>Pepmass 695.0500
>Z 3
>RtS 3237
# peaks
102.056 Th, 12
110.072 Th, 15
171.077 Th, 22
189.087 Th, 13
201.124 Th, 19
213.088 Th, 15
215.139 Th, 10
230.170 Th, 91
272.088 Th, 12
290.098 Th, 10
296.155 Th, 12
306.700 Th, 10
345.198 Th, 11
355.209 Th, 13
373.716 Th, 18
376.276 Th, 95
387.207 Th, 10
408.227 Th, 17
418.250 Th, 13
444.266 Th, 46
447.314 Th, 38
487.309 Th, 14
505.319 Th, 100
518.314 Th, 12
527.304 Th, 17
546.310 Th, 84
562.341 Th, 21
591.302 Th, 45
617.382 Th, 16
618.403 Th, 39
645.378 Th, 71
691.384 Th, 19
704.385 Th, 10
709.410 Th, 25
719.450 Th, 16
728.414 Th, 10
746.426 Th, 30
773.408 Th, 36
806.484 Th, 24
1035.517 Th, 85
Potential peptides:
1) [TMT6plex]-TSQVTSSDLESTLEK[TMT6plex] [0.99]
Theoretical neutral mass: 2082.1098 Da
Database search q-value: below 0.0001
Precursor neutral mass: 2082.128 Da
Stretches of unproven order: T1-S2, S6-D8, L9-E10
Interpreted peaks: 376.276 y1 +K[TMT6plex]; 505.319 y2 +E; 618.403 y3 +L; 719.450 y4 +T; 806.484 y5 +S; 418.250 b2 +[TMT6plex]-TS; 546.310 b3 +Q; 645.378 b4 +V; 746.426 b5 +T; 1035.517 b8 +SSD; 487.309 y2-H2O; 728.414 b5-H2O; 518.314 a3; 617.382 a4; 171.077 internal-TS-H2O; 189.087 internal-TS; 201.124 internal-VT; 215.139 internal-TL; 272.088 internal-SSD-H2O; 290.098 internal-SSD; 102.056 immonium E; 230.170 tag ion

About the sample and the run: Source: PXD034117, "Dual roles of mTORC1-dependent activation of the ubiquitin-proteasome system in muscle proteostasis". The sample was taken from Mus musculus. The sample: material: skeletal muscle. Protease used: trypsin. The measurements were made on Q Exactive HF.